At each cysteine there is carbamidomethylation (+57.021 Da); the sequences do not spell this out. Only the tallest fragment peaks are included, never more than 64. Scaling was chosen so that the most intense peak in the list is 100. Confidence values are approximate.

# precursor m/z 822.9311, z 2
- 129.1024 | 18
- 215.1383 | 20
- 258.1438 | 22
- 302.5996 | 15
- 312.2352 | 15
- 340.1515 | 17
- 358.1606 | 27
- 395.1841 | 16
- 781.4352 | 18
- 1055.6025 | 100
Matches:
1. ELDMTPEKVVEVQK, toss-up
Peaks accounted for:
1055.6025 y9+
358.1606 b3+
258.1438 y2-NH3+
215.1383 a2+
129.1024 y1-H2O+
340.1515 b3-H2O+

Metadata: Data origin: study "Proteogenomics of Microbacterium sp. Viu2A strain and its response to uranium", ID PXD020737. Source organism: Microbacterium sp. Shotgun proteomics of the bacterium Microbacterium sp. Viu2A exposed to 10 µM uranyl nitrate versus an unexposed control. Cells were sampled 30 min, 4 h and 24 h after exposure, and proteins were identified against a database derived from the strain's complete genome. The sample: strain: Viu2A. The peptides result from digestion with trypsin. The data come from Q Exactive HF.